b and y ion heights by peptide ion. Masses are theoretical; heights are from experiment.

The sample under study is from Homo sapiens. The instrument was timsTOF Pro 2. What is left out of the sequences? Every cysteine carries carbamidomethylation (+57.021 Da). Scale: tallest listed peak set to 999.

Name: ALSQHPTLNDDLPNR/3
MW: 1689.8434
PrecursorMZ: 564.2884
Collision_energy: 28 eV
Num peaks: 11
386.215 589 y3
499.299 708 y4
614.326 953 y5
729.353 384 y6
735.378 331 b7
753.868 999 y13++
843.396 337 y7
848.462 549 b8
962.505 225 b9
1154.580 152 y10
1192.559 681 b11

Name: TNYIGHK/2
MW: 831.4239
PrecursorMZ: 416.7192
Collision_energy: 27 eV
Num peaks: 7
216.098 576 b2
284.172 777 y2
341.193 819 y3
379.161 999 b3
454.277 742 y4
617.341 874 y5
731.383 652 y6

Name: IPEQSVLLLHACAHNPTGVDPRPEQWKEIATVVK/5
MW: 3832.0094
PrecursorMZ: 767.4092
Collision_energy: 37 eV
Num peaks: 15
517.334 583 y5
630.419 591 y6
654.346 554 b6
759.461 168 y7
767.430 408 b7
840.975 875 y14++
842.435 999 b15++
880.514 350 b8
887.556 394 y8
941.486 394 b17++
993.598 539 b9
1075.584 700 y19++
1077.044 715 b20++
1132.605 635 y20++
1427.789 66 y12

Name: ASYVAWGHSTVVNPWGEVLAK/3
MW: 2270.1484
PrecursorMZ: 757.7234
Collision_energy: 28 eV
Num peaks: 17
430.302 629 y4
450.253 414 y8++
580.280 729 b11++
606.343 922 y11++
616.366 502 y6
629.814 381 b12++
686.836 679 b13++
802.446 651 y7
828.402 640 b15++
890.462 999 y16++
899.499 761 y8
1013.541 309 y9
1057.047 706 y19++
1060.485 502 b10
1112.610 591 y10
1159.553 193 b11
1258.621 226 b12

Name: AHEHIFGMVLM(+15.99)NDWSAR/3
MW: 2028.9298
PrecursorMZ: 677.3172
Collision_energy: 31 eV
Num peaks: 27
209.103 664 b2
333.188 545 y3
396.693 933 b7++
462.213 999 b8++
475.205 283 b4
504.732 519 y8++
511.747 841 b9++
519.267 611 y4
554.266 683 y9++
568.289 618 b10++
588.289 414 b5
634.294 493 y5
641.807 559 b11++
698.829 821 b12++
735.357 447 b6
748.337 677 y6
756.342 703 b13++
792.379 598 b7
849.382 592 b14++
892.898 401 b15++
895.373 914 y7
911.424 427 y15++
923.419 322 b8
1008.457 401 y8
1022.488 414 b9
1107.525 335 y9
1135.572 447 b10

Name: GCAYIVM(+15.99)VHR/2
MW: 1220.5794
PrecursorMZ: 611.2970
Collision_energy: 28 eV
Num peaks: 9
289.096 999 b3
411.246 365 y3
558.282 516 y4
565.244 908 b5
657.350 650 y5
770.434 338 y6
933.497 113 y7
1004.535 537 y8
1047.475 505 b9